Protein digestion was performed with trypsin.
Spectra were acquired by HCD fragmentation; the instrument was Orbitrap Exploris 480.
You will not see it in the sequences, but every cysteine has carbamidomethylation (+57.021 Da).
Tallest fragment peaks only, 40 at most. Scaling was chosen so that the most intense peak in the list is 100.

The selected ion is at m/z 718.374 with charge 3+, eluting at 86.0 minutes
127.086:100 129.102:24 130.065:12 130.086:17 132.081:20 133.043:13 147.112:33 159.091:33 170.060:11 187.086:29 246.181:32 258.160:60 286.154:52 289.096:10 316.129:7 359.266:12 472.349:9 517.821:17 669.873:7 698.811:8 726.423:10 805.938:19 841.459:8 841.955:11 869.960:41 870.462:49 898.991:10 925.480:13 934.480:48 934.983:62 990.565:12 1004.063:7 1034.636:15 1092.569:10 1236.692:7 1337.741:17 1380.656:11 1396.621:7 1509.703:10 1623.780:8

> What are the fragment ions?
- 147.11: y1
- 246.18: y2
- 359.27: y3
- 472.35: y4
- 1034.64: y9
- 517.82: y9++
- 1236.69: y11
- 1337.74: y12
- 805.94: y14++
- 869.96: y16++
- 934.48: y17++
- 286.15: b2
- 129.10: y1-H2O
- 130.09: y1-NH3
- 925.48: y17-H2O++
- 258.16: a2
- 289.10: GAC internal
- 316.13: WE internal
- 133.04: Imm-C(cam)
- 159.09: Imm-W
- 870.46: y16++ isotope
- 934.98: y17++ isotope

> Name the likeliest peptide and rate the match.
  VWEGACLTSDYRSGVLIVK | confident

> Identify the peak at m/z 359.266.
The peak at m/z 359.266 belongs to y3, i.e. the last 3 residues (IVK), charge 1+.

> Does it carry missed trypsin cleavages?
1 altogether: after R12.

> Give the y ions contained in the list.
y1, y2, y3, y4, y9, y11, y12, y14, y16 and y17.

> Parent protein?
Unconventional myosin-Va isoform X1 (LOC113499869, A0A7E5W6V9), residues 21 to 39.